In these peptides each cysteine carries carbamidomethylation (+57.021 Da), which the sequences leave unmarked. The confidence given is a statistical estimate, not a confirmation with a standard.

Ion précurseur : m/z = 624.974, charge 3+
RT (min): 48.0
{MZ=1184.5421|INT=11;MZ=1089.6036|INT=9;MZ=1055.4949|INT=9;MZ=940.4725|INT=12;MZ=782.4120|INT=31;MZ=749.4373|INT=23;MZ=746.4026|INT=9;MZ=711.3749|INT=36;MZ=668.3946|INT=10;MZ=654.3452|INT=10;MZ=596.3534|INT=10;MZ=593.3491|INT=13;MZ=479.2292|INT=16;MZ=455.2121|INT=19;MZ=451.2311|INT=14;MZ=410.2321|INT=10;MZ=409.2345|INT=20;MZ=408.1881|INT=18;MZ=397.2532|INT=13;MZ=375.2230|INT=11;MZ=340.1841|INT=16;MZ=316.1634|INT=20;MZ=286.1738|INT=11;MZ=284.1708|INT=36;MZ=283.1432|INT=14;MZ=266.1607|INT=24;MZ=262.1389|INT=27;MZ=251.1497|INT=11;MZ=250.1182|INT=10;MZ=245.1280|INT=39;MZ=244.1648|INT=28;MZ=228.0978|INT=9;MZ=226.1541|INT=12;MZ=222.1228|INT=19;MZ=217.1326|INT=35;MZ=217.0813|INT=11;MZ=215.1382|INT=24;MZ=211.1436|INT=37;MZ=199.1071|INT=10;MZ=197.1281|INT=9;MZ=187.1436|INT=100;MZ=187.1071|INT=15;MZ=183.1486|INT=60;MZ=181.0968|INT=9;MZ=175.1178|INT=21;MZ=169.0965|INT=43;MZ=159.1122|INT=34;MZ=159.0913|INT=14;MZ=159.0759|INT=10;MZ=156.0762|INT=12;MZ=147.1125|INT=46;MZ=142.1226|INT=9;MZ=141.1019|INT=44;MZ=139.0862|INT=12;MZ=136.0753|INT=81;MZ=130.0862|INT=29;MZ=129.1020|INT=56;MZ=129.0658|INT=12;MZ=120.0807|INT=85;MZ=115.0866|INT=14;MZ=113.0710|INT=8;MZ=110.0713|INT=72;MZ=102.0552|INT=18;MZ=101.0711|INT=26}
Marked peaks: 147.11 is y1 | 284.17 is y2 | 397.25 is y3 | 654.35 is y5 | 711.37 is y6 | 782.41 is y7 | 940.47 is y9 | 1055.49 is y10 | 1184.54 is y11 | 169.10 is b2 | 316.16 is b3 | 479.23 is b4 | 129.10 is y1-H2O | 130.09 is y1-NH3 | 266.16 is y2-H2O | 141.10 is a2 | 451.23 is a4 | 340.18 is int(PLE) | 408.19 is int(PFY) | 455.21 is int(PLED) | 101.07 is imm Q | 102.06 is imm E | 110.07 is imm H | 120.08 is imm F | 136.08 is imm Y
Rank 1: APFYPLEDGTAGEQLHK
Est. probability: 99%
Calculated monoisotopic mass: 1871.9054 Da
Share of listed intensity explained: 51%
Peptide ends: one end was not made by the enzyme
Order not shown by the fragments: A1-P2, P5-L6, G9-T10, E13-Q14

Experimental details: Peptides were produced with trypsin as the protease. The fragmentation method was HCD, and the measurements were made on Q Exactive.